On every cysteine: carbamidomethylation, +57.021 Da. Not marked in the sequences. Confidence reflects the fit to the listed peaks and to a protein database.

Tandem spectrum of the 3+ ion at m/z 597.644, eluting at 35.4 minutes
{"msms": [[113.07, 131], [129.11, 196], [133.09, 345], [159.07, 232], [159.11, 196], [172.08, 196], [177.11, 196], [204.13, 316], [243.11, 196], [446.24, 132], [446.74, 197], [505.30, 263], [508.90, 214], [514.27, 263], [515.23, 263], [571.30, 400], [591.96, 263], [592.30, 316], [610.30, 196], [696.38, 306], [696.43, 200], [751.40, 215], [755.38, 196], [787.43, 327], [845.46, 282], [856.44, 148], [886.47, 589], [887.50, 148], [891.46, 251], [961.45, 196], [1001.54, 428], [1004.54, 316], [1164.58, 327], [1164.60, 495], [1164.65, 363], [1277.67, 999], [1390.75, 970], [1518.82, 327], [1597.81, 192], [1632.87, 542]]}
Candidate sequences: {"TGNQLLYDVHFWIGK": 0.99}
Calculated monoisotopic mass: 1789.9152 Da | Matched intensity: 46% | Backbone bonds with an ion: 8 of 14 | Order not fixed by the main ion series: T1-G2, D8-V9, H10-I13, G14-K15
Ion assignments: 204.13 y(2), 787.43 y(6), 1001.54 y(8), 1164.58 y(9), 1277.67 y(10), 1390.75 y(11), 1518.82 y(12), 1632.87 y(13), 159.07 b(2), 514.27 b(5), 751.40 y(12)-NH3++, 591.96 parent-NH3+++, 243.11 int. NQ, 515.23 int. YDVH

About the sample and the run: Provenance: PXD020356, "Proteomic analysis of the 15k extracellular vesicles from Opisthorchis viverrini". The sample was prepared from Opisthorchis viverrini. The study characterises the proteome of the larger extracellular vesicles (microvesicles pelleting at 15,000 g) released by the liver fluke Opisthorchis viverrini. Vesicles were split into surface-exposed peptides, luminal cargo and membrane-associated proteins, and each fraction was analysed by LC-MS/MS. Conditions of this sample: material: extracellular vesicles pelleting at 15,000 g (microvesicles); extract: EV cargo (luminal) proteins. Protease for the digest: trypsin. Spectra from TripleTOF 6600.